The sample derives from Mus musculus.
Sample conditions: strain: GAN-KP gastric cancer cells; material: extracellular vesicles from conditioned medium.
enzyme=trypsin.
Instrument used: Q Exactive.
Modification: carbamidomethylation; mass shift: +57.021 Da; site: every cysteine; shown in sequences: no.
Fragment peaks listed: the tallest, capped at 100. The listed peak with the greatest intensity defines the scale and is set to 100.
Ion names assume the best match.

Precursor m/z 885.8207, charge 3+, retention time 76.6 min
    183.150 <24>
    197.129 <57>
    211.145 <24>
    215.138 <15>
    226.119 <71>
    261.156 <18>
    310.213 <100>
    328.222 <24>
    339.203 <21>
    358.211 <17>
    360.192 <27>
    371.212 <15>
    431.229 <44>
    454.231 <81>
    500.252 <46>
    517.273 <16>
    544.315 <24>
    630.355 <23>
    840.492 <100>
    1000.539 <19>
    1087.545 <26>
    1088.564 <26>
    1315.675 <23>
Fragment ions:
y2: 261.16
y4: 517.27
y5: 630.36
y7: 840.49
y8: 1000.54
y9: 1087.55
y11: 1315.68
b2: 215.14
b3: 328.22
y4-NH3: 500.25
b2-H2O: 197.13
b3-H2O: 310.21
int LP-CO: 183.15
int LP: 211.15
int PQ: 226.12
int LPQ: 339.20
int PVY: 360.19
int PVYA: 431.23
int PQLD: 454.23
int PVYAL: 544.32
Possible sequences:
1) LTLMPVYALPQLDLSCPLLQQNK, fairly high, 90%
Chemical formula: C120H199N29O34S2; Monoisotopic mass: 2654.4176 Da; Precursor mass error: +8.5 ppm; Explained intensity: 93%; Bond coverage: 9 of 22; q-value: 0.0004; Species: Mus musculus